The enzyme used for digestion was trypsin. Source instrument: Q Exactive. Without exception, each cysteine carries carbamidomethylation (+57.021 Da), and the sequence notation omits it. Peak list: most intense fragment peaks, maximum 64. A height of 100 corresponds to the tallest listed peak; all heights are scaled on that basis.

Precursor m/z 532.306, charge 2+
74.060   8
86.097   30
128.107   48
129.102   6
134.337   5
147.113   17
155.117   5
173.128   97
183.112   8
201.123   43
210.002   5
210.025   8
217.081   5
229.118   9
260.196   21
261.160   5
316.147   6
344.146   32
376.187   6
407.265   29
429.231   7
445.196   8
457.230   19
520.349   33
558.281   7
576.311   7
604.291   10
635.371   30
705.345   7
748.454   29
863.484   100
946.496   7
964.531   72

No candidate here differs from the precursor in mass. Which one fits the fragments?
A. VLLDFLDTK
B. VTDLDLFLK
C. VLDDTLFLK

VTDLDLFLK, labeled B.

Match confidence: near certain
Marked peaks: immonium T at 74.060, immonium L/I at 86.097, y1-H2O at 129.102, y1 at 147.113, a2 at 173.128, b2-H2O at 183.112, b2 at 201.123, int(TD) at 217.081, int(DL) at 229.118, y2 at 260.196, int(LF) at 261.160, b3 at 316.147, int(DLD) at 344.146, int(DLF) at 376.187, y3 at 407.265, b4 at 429.231, int(DLDL) at 457.230, y4 at 520.349, y5 at 635.371, y6 at 748.454, y7 at 863.484, y8 at 964.531